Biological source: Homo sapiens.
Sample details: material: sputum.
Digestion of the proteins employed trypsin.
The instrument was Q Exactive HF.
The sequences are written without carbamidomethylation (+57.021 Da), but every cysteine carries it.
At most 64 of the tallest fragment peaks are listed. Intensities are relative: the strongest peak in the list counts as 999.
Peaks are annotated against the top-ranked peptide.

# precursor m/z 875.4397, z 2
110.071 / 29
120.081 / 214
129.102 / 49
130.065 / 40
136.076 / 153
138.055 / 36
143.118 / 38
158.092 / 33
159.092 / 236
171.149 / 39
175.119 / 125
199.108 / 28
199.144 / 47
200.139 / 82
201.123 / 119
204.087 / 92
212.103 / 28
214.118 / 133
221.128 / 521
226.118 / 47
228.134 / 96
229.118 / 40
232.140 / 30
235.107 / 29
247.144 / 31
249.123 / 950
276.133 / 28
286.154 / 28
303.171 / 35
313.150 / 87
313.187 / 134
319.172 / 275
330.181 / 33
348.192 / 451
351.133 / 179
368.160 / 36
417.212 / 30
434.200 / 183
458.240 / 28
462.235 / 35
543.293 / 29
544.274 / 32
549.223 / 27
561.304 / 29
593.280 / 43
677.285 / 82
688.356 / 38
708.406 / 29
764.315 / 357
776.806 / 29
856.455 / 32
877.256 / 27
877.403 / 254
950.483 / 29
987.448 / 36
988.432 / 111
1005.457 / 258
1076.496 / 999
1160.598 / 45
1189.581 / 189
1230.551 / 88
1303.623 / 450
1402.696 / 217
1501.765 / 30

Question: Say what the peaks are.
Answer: y1 +R (175.119); y2 +G (232.140); y3 +S (319.172); y4 +D (434.200); y5 +D (549.223); y6 +Q (677.285); y7 +S (764.315); y8 +L (877.403); y9 +Q (1005.457); y10 +A (1076.496); y11 +I (1189.581); y12 +N (1303.623); y13 +V (1402.696); y14 +V (1501.765); b2 +TF (249.123); b3 +V (348.192); b5 +VN (561.304); y1-NH3 (158.092); y9-H2O (987.448); y9-NH3 (988.432); b3-H2O (330.181); b5-H2O (543.293); b5-NH3 (544.274); b8-NH3 (856.455); a2 (221.128); internal VV-CO (171.149); internal VV (199.144); internal NI-CO (200.139); internal LS (201.123); internal VN (214.118); internal NI (228.134); internal FV (247.144); internal VVN (313.187); immonium F (120.081)

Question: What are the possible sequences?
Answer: {"TFVVNIAQLSQDDSGR": "almost certain, 99%"}

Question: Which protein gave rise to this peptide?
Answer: Polymeric immunoglobulin receptor (PIGR, P01833), residues 92 to 107.

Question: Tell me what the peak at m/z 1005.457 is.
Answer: The m/z 1005.457 peak is y9, meaning the last 9 residues (QLSQDDSGR), charge 1+.

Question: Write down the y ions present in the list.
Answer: y1, y2, y3, y4, y5, y6, y7, y8, y9, y10, y11, y12, y13 and y14.

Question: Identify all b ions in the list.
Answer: b2, b3 and b5.